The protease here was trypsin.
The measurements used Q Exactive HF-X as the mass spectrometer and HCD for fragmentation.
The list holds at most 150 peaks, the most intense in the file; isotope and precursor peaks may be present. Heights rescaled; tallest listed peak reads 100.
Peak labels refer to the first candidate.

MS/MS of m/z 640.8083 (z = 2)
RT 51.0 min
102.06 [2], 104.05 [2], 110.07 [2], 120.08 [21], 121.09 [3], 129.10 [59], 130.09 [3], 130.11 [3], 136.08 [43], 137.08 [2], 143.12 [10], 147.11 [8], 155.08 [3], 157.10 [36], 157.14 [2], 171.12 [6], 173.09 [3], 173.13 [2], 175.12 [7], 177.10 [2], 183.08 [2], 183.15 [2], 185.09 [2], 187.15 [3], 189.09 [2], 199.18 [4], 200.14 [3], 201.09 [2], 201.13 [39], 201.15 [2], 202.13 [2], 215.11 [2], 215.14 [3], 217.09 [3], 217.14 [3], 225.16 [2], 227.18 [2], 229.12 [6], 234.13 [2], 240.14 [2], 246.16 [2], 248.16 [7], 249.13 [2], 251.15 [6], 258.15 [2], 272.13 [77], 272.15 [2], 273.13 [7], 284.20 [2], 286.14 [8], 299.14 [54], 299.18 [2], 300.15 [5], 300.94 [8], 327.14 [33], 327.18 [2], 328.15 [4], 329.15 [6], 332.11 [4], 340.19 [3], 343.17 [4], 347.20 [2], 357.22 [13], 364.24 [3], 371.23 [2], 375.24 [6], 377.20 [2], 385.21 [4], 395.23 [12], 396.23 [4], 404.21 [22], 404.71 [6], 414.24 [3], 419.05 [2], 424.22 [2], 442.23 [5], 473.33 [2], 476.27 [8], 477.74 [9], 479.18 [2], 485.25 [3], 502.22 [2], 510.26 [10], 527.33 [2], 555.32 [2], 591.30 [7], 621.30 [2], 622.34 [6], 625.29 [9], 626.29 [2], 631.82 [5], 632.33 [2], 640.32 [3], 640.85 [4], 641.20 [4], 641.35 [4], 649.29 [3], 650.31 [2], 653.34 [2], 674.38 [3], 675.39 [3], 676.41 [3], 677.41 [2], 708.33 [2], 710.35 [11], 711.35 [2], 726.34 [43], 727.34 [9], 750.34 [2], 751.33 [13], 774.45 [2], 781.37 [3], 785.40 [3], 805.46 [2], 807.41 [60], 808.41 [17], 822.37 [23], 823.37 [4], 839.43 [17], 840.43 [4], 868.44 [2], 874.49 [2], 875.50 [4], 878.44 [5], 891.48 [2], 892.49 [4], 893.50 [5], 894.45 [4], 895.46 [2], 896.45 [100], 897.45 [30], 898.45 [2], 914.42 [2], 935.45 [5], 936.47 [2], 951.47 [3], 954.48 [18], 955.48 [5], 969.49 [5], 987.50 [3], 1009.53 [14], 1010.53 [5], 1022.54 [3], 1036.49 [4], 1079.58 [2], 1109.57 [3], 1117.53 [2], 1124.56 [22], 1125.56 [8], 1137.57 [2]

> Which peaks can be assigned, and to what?
807.41,y7
299.14,a2
136.08,imm. Y
327.14,b2
404.21,y7^2
120.08,imm. F
954.48,y8
808.41,y7 13C
710.35,y6
477.74,y8^2
175.12,y1
375.24,y3
404.71,y7^2 13C
300.15,a2 13C
955.48,y8 13C
121.09,imm. F 13C
711.35,y6 13C
137.08,imm. Y 13C

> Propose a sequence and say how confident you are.
1. YYFPGYDSLR (prob. 0.99)
Another precursor seems to contribute: LHIGNSYTTIAC[Carbamidomethyl]DVMAR [z=3] - y2 246.16, b2 251.15, b3 364.24, y3 377.20, y4 476.27, y5 591.30, b6 622.34, y6 751.33, b7 785.40, y7 822.37, y8 935.45, b9 987.50